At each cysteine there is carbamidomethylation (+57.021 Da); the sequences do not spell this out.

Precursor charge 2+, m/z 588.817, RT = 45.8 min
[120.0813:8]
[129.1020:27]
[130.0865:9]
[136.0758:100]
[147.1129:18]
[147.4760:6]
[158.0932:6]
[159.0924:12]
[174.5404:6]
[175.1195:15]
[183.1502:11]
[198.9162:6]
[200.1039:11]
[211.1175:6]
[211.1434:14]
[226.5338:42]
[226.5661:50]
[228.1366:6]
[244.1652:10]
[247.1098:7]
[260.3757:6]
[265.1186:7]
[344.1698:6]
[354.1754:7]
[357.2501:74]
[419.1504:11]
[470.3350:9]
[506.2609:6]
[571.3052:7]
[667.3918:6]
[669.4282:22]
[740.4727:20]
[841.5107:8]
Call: GDYTAGAAIPIK (confident)
Modifications: none; Molecular formula: C53H85N13O17; Explained intensity: 62%; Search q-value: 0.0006; Source protein: RNA helicase (FOMPIDRAFT_1045103, S8EL22)
Annotated peaks: 147.11 = y1, 357.25 = y3, 470.34 = y4, 669.43 = y7, 740.47 = y8, 841.51 = y9, 129.10 = y1-H2O, 130.09 = y1-NH3, 419.15 = b4-H2O, 183.15 = int IP-CO, 200.10 = int AGA, 211.14 = int IP, 247.11 = int YT-H2O, 265.12 = int YT, 136.08 = Imm-Y

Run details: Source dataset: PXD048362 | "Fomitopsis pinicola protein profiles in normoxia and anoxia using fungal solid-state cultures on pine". Species sampled: Fomitopsis pinicola. Protease for the digest: trypsin. The peptides were measured on Orbitrap Exploris 480.